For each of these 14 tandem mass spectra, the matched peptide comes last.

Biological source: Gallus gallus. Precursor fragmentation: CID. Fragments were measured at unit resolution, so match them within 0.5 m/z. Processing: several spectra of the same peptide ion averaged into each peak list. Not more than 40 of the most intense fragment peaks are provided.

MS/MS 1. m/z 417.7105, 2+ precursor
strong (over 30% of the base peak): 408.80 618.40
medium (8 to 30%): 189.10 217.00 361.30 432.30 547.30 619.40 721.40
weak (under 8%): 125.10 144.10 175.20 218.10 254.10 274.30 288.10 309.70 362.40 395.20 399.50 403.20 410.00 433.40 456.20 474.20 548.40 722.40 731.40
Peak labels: y1 at 175.20; y2 at 274.30; y3 at 361.30; y4 at 432.30; y5 at 547.30; y6 at 618.40; y6(2+) at 309.70; y7 at 721.40; b3 at 288.10; b4 at 403.20; b5 at 474.20; b5-H2O at 456.20; a2 at 189.10; b2 or y4(2+) at 217.00; p-H2O(2+) at 408.80; y3 13C at 362.40; y4 13C at 433.40; y5 13C at 548.40; y6 13C at 619.40; y7 13C at 722.40
Match: LCADASVR, confident, 99%
Modified residues: none
Bonds covered: 7 of 7

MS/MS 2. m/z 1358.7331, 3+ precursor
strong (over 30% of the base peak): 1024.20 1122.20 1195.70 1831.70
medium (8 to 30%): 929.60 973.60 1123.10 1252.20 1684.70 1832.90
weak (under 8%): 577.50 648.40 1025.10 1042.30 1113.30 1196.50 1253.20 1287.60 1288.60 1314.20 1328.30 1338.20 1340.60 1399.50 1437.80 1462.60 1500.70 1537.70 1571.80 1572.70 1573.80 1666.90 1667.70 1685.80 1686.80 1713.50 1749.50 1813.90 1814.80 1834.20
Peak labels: y6 at 648.40; y9 at 929.60; y17(2+) at 973.60; y18(2+) at 1024.20; y20(2+) at 1122.20; y21(2+) at 1195.70; y22(2+) at 1252.20; y23(2+) at 1287.60; y24(2+) at 1338.20; b13 at 1500.70; b14 at 1571.80; b15 at 1684.70; b16 at 1831.70; b31(2+) at 1749.50; b15-H2O at 1666.90; b16-H2O at 1813.90; b14 13C at 1572.70; b15 13C at 1685.80
Match: LLLFPNEQLMSLTALFPVTPNC[Carbamidomethyl]QLQYLPLAAPVFSK, probable, 90%
Modified residues: carbamidomethylation on C22
Bonds covered: 10 of 35

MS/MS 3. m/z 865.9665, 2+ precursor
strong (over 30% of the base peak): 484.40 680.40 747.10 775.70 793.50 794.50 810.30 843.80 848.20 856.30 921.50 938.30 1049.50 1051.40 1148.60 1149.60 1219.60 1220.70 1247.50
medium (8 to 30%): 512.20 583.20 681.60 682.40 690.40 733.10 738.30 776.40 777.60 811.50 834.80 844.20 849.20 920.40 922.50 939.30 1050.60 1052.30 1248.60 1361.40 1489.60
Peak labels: y4 at 512.20; y5 at 583.20; y7 at 810.30; y8 at 938.30; y9 at 1051.40; y11 at 1247.50; y12 at 1361.40; y13 at 1489.60; b4 at 484.40; b6 at 680.40; b7 at 793.50; b8 at 921.50; b9 at 1049.50; b10 at 1148.60; b11 at 1219.60; b12(2+) at 690.40; b13(2+) at 747.10; y8-H2O at 920.40; b7-NH3 at 776.40; b6 13C at 681.60; b7 13C at 794.50; b8 13C at 922.50; y8 13C at 939.30; b9 13C at 1050.60; y9 13C at 1052.30; b10 13C at 1149.60; b11 13C at 1220.70; y11 13C at 1248.60
Match: IQKNPVLQQVAC[Carbamidomethyl]LGY, confident, 99%
Modified residues: carbamidomethylation on C12
Bonds covered: 11 of 14

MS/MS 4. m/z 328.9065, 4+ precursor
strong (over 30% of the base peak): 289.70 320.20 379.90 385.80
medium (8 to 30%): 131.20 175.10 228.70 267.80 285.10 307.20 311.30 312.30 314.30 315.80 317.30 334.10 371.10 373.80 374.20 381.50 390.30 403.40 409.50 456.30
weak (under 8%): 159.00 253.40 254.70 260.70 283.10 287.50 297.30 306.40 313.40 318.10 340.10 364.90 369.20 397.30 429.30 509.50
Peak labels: y1 at 175.10; y3 at 369.20; y4 at 456.30; y4(2+) at 228.70; y5(2+) at 297.30; y6(2+) at 390.30; y8(2+) at 509.50; y9(3+) at 385.80; y10(3+) at 409.50; b4 at 397.30; b5(2+) at 267.80; b7(2+) at 429.30; a2 at 131.20
Match: SAHTHWHSGHR, confident, 99%
Modified residues: none
Bonds covered: 9 of 10

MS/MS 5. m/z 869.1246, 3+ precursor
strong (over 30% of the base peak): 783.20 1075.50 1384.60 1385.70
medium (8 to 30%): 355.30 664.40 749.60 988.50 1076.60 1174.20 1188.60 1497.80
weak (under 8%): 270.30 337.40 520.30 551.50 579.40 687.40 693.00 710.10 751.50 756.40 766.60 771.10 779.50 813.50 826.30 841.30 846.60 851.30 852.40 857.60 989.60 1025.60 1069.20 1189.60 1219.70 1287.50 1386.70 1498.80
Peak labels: y6(2+) at 355.30; y14 at 1384.60; y14(2+) at 693.00; y15 at 1497.80; y15(2+) at 749.60; y25(3+) at 783.20; b8 at 687.40; b10 at 841.30; a9 at 756.40; y13(2+) or y21(3+) at 664.40; y14 13C at 1385.70; y15 13C at 1498.80
Match: EAGGETAAPGPAVLGGGGPPRPSPPRPR, probable, 90%
Modified residues: none
Bonds covered: 6 of 27

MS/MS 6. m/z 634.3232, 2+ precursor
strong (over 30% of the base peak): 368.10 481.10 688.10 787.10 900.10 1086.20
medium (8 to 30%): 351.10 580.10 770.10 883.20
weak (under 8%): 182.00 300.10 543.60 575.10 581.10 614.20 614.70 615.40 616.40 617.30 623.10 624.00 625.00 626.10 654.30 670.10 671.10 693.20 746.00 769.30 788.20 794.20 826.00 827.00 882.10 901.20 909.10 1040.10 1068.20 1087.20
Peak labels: y1 at 182.00; y2 at 368.10; y3 at 481.10; y4 at 580.10; y5 at 693.20; y6 at 794.20; b5 at 575.10; b6 at 688.10; b7 at 787.10; b8 at 900.10; b9 at 1086.20; b6-H2O at 670.10; b7-H2O at 769.30; b7-NH3 at 770.10; b8-NH3 at 883.20; y4 13C at 581.10; b7 13C at 788.20; b8 13C at 901.20; b9 13C at 1087.20
Match: NLMDTLVIWY, confident, 99%
Modified residues: none
Bonds covered: 6 of 9

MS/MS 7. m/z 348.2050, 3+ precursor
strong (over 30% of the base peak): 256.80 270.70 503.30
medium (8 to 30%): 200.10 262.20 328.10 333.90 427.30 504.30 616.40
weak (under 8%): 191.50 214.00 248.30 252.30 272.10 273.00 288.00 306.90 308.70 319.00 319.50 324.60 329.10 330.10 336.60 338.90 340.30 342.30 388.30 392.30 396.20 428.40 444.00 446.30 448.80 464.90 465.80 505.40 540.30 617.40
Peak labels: y3 at 388.30; y4 at 503.30; y4(2+) at 252.30; y5 at 616.40; y5(2+) at 308.70; b4 at 427.30; b5(2+) at 270.70; b8(2+) at 448.80; b3 or b6(2+) at 328.10; b4 13C at 428.40; y4 13C at 504.30; y5 13C at 617.40
Match: GRNVLDQIK, confident, 99%
Modified residues: none
Bonds covered: 4 of 8

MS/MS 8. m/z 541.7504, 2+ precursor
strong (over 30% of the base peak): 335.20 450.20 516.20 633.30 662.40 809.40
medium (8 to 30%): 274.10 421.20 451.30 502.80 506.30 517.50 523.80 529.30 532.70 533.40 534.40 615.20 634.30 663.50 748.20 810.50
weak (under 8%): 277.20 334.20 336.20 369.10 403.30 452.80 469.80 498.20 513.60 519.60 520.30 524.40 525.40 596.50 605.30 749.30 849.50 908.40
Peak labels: y2 at 335.20; y3 at 450.20; y5 at 662.40; y6 at 809.40; y7(2+) at 469.80; y8(2+) at 498.20; b3 at 274.10; b4 at 421.20; b5 at 534.40; b6 at 633.30; b8 at 908.40; b4-H2O at 403.30; b5-H2O at 516.20; a5 at 506.30; a6 at 605.30; p-H2O(2+) at 532.70; y3 13C at 451.30; b6 13C at 634.30; y5 13C at 663.50; y6 13C at 810.50
Match: SGEFLVDC[Carbamidomethyl]R, confident, 99%
Modified residues: carbamidomethylation on C8
Bonds covered: 8 of 8

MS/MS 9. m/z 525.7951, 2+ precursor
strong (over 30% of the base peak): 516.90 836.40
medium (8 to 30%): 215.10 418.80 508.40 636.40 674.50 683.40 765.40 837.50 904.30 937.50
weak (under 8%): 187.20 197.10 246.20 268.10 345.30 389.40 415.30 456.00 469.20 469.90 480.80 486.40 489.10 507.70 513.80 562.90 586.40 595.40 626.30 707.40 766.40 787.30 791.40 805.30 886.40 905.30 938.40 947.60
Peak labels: y2 at 246.20; y3 at 345.30; y4 at 508.40; y5 at 636.40; y6 at 765.40; y7 at 836.40; y7(2+) at 418.80; y8 at 937.50; y8(2+) at 469.20; b2 at 215.10; b4 at 415.30; b7 at 805.30; b2-H2O at 197.10; b3-H2O at 268.10; b7-H2O at 787.30; b8-H2O at 886.40; a2 at 187.20; p-H2O(2+) at 516.90; y6 13C at 766.40; y7 13C at 837.50; y8 13C at 938.40
Match: LTAEQYVVK, confident, 99%
Modified residues: none
Bonds covered: 7 of 8

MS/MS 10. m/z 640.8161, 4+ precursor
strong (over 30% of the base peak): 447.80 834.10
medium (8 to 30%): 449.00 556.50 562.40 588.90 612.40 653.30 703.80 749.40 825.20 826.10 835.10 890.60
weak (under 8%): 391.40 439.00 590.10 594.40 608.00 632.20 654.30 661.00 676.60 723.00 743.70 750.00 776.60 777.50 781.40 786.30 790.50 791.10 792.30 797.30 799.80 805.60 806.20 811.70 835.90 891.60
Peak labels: y5 at 653.30; y6 at 781.40; y7(2+) at 447.80; y9(2+) at 562.40; y12(2+) at 790.50; y14(3+) at 588.90; y17(3+) at 703.80; y18(3+) at 749.40; b7 at 797.30; b13(2+) at 776.60; b14(2+) at 834.10; b14(3+) at 556.50; b15(2+) at 890.60; y5 13C at 654.30
Match: DAEHKSEIAHRYNDLKEETFK, confident, 99%
Modified residues: none
Bonds covered: 9 of 20

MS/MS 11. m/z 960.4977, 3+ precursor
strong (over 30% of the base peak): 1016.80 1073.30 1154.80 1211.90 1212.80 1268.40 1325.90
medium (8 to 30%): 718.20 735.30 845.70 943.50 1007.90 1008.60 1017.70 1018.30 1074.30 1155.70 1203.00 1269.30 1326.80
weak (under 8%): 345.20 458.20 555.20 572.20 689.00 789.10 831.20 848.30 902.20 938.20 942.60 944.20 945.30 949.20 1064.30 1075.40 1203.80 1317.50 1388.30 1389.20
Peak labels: y12(2+) at 689.00; y14(2+) at 789.10; y15(2+) at 845.70; y16(2+) at 902.20; y18(2+) at 1016.80; y19(2+) at 1073.30; y20(2+) at 1154.80; y21(2+) at 1211.90; y22(2+) at 1268.40; y23(2+) at 1325.90; b3 at 345.20; b4 at 458.20; b5 at 572.20; b6 at 735.30; b7 at 848.30; y17-H2O(2+) at 943.50; y19-H2O(2+) at 1064.30; b5-NH3 at 555.20; b6-NH3 at 718.20; y18-H2O(2+) or y18-NH3(2+) at 1007.90; y21-H2O(2+) or y21-NH3(2+) at 1203.00
Match: NDDLNYIQTLLTVSLTLHLLQADEH, probable, 90%
Modified residues: none
Bonds covered: 10 of 24

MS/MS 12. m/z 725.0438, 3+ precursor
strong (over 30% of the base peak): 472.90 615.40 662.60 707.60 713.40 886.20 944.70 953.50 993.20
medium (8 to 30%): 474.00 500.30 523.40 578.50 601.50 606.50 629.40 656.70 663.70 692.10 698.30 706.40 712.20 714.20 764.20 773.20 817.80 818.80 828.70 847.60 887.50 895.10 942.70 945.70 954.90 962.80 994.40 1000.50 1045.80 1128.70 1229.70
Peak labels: y6 at 662.60; y9 at 847.60; y10 at 944.70; y10(2+) at 472.90; y11 at 1045.80; y11(2+) at 523.40; y17(2+) at 773.20; y19(2+) at 895.10; b5 at 500.30; b6 at 629.40; b10 at 887.50; b11 at 1000.50; b12 at 1128.70; b13 at 1229.70; b13(2+) at 615.40; b21(2+) at 962.80; y12-H2O(2+) at 578.50; y17-H2O(2+) at 764.20; y18-H2O(2+) at 828.70; y19-H2O(2+) at 886.20; y20-H2O(2+) at 942.70; y21-H2O(2+) at 993.20; b13-H2O(2+) at 606.50; b16-H2O(2+) at 712.20; y6 13C at 663.70; y10 13C at 945.70
Match: AVTLDESGGGLQTPGGALSLVCK, probable, 90%
Modified residues: none
Bonds covered: 10 of 22

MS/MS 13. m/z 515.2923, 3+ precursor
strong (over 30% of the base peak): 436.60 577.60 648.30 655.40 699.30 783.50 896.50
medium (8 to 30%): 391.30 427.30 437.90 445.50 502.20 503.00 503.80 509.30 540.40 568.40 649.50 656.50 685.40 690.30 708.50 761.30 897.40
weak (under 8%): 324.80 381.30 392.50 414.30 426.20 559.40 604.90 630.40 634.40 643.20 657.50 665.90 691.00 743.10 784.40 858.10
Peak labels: y3 at 391.30; y5 at 648.30; y5(2+) at 324.80; y6(2+) at 381.30; y7(2+) at 445.50; y9(2+) at 559.40; y11(2+) at 665.90; b4 at 427.30; b5 at 540.40; b6 at 655.40; b7 at 783.50; b8 at 896.50; b10(2+) at 577.60; b12(2+) at 699.30; y5-H2O at 630.40; b9-H2O(2+) at 503.80; b10-H2O(2+) at 568.40; p-H2O(3+) at 509.30; b6 13C at 656.50; b7 13C at 784.40; b8 13C at 897.40
Match: GRNVLDQIKEMLK, confident, 99%
Modified residues: none
Bonds covered: 8 of 12

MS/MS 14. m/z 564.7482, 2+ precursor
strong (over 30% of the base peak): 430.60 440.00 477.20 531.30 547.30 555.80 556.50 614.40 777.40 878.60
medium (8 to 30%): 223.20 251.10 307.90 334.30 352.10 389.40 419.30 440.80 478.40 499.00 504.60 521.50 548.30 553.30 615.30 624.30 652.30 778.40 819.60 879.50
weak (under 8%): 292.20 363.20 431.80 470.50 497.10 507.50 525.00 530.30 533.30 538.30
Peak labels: y3 at 363.20; y4 at 477.20; y5 at 614.40; y5(2+) at 307.90; y6 at 777.40; y6(2+) at 389.40; y7 at 878.60; y7(2+) at 440.00; y8(2+) at 521.50; b2 at 251.10; b3 at 352.10; b5 at 652.30; b3-H2O at 334.30; b4-H2O at 497.10; a2 at 223.20; a5 at 624.30; p-H2O(2+) at 555.80; y4 13C at 478.40; y5 13C at 615.30; y6 13C at 778.40; y7 13C at 879.50
Match: SYTYHNGMR, confident, 99%
Modified residues: none
Bonds covered: 6 of 8